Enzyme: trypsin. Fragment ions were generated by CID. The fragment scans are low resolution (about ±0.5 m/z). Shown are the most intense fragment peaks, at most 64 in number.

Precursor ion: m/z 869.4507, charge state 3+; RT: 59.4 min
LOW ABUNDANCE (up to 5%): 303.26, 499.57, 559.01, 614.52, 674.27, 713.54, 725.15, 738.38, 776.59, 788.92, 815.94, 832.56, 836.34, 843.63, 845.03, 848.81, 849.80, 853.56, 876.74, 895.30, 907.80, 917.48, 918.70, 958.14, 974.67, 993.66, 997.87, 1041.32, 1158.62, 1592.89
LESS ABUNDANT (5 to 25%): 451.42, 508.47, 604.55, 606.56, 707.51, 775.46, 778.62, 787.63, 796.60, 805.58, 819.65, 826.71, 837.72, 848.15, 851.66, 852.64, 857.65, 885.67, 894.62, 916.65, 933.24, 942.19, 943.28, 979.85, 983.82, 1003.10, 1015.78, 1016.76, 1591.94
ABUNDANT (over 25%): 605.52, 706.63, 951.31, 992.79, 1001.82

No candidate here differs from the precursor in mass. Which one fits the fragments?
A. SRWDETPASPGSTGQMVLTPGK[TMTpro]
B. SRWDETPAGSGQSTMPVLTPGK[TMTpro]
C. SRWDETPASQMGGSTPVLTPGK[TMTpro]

C fits best. Counting the matched b and y ions gives 17 for A, 19 for B and 23 for C.

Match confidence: 0.99
Ions assigned: {"y3": 605.52, "b19++": 1001.82, "b19-H2O++": 992.79, "b18++": 951.31, "y4": 706.63, "y7": 1015.78, "b18-H2O++": 942.19, "y2": 508.47, "y5": 819.65, "b15-H2O++": 787.63, "y16++": 916.65, "b6": 775.46, "b15++": 796.60, "y3 isotope": 606.56, "y1": 451.42, "b15": 1591.94, "b17++": 894.62, "y7 isotope": 1016.76, "y4 isotope": 707.51, "b10": 1158.62, "b15 isotope": 1592.89, "y14++": 832.56, "b6 isotope": 776.59, "y8++": 559.01, "y12++": 725.15, "y17-H2O++": 958.14, "b16++": 845.03}